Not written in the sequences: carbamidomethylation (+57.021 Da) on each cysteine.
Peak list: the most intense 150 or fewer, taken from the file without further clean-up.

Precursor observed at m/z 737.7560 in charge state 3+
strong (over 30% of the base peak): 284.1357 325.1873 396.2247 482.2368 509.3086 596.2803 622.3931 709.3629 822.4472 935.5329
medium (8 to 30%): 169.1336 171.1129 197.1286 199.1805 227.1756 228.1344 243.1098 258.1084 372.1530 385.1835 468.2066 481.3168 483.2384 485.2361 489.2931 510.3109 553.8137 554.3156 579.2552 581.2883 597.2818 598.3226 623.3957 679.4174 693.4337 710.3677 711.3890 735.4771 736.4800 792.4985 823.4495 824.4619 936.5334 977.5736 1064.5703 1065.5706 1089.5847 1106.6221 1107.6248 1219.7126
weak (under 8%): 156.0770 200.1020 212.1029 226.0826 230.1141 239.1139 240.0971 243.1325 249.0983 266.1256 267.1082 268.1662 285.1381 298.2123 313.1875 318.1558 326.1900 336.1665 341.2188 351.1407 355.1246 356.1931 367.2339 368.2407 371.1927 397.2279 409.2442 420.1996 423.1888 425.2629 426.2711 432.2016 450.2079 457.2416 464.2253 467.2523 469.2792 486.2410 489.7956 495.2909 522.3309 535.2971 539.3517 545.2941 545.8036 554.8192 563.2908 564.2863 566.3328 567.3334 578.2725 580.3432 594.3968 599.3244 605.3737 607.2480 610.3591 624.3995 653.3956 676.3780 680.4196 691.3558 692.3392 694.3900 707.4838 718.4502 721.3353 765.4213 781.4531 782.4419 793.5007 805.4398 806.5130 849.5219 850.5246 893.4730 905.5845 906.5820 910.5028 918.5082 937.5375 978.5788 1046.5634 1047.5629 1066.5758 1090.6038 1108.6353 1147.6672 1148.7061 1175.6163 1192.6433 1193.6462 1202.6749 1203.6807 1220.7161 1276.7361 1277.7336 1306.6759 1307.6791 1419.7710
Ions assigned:
284.1357	y2
385.1835	y3
482.2368	y4
596.2803	y5
709.3629	y6
822.4472	y7
935.5329	y8
1064.5703	y9
1192.6433	y10
1306.6759	y11
1419.7710	y12
171.1129	b2
268.1662	b3
367.2339	b4
495.2909	b5
566.3328	b6
679.4174	b7
792.4985	b8
905.5845	b9
1276.7361	b12
266.1256	y2-H2O
267.1082	y2-NH3
464.2253	y4-H2O
578.2725	y5-H2O
579.2552	y5-NH3
691.3558	y6-H2O
692.3392	y6-NH3
918.5082	y8-NH3
1046.5634	y9-H2O
1175.6163	y10-NH3
169.1336	int. VP-CO
197.1286	int. VP
199.1805	int. LL-CO
200.1020	int. QA
212.1029	int. NP
227.1756	int. LL
228.1344	int. VQ
230.1141	int. QE-CO
239.1139	int. TH
240.0971	int. QE-H2O
243.1098	int. NQ
243.1325	int. EL
258.1084	int. QE
298.2123	int. ALL
313.1875	int. QAL
318.1558	int. PTH-H2O
325.1873	int. PVQ
336.1665	int. PTH
341.2188	int. LLN
356.1931	int. LNQ
371.1927	int. QEL
372.1530	int. NQE
396.2247	int. PVQA
426.2711	int. QALL
450.2079	int. NPTH
469.2792	int. LLNQ
485.2361	int. LNQE
509.3086	int. PVQAL
622.3931	int. PVQALL
285.1381	y2 M+1
326.1900	int. PVQ M+1
397.2279	int. PVQA M+1
483.2384	y4 M+1
486.2410	int. LNQE M+1
510.3109	int. PVQAL M+1
567.3334	b6 M+1
597.2818	y5 M+1
623.3957	int. PVQALL M+1
624.3995	int. PVQALL M+2
680.4196	b7 M+1
710.3677	y6 M+1
793.5007	b8 M+1
823.4495	y7 M+1
906.5820	b9 M+1
936.5334	y8 M+1
937.5375	y8 M+2
1047.5629	y9-H2O M+1
1065.5706	y9 M+1
1066.5758	y9 M+2
1193.6462	y10 M+1
1277.7336	b12 M+1
1307.6791	y11 M+1
Likeliest peptide: AVPVQALLLNQELLLNPTHQ (secure, 99%)
Elemental formula: C100H167N27O29; Explained intensity: 73%; Measured neutral mass: 2210.246 Da

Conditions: The sample was sourced from Homo sapiens. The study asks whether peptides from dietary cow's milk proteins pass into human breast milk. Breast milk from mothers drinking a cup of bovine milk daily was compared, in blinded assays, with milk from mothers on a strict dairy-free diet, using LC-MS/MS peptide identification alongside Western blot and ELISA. Sample conditions: material: breast milk. Dissociation method: HCD.